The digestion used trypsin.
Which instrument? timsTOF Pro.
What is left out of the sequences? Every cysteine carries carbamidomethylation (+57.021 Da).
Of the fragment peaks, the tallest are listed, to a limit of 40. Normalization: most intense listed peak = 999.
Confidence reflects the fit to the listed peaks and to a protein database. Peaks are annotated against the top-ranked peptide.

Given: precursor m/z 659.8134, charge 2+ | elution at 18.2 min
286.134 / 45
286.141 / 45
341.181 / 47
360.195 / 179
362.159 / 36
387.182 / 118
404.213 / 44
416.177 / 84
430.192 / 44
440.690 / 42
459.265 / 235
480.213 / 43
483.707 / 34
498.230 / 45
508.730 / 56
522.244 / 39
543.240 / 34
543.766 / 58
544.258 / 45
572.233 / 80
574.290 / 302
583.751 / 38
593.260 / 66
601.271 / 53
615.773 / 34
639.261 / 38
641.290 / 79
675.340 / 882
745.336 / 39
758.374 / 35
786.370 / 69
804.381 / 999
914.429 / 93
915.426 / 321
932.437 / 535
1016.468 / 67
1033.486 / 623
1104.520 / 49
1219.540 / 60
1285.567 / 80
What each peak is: 360.20: y(3)+ +ANR, 459.27: y(4)+ +V, 574.29: y(5)+ +D, 675.34: y(6)+ +T, 804.38: y(7)+ +E, 932.44: y(8)+ +Q, 1033.49: y(9)+ +T, 1104.52: y(10)+ +A, 1219.54: y(11)+ +D, 286.14: b(3)+ +VDA, 387.18: b(4)+ +T, 745.34: b(7)+ +QET, 786.37: y(7)-H2O+, 914.43: y(8)-H2O+, 1016.47: y(9)-NH3+, 508.73: y(9)-NH3++, 543.77: y(10)-H2O++, 544.26: y(10)-NH3++, 601.27: y(11)-H2O++, 416.18: int. DATQ, 430.19: int. ATQE
Call: VDATQETDVANR
Match probability: 99%
Could also be: -
PTMs: none
Matched intensity: 80%
Cleavages seen: 9 of 11
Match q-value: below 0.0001
Neutral mass: 1317.612 Da
Residues whose order the peaks leave open: A10-R12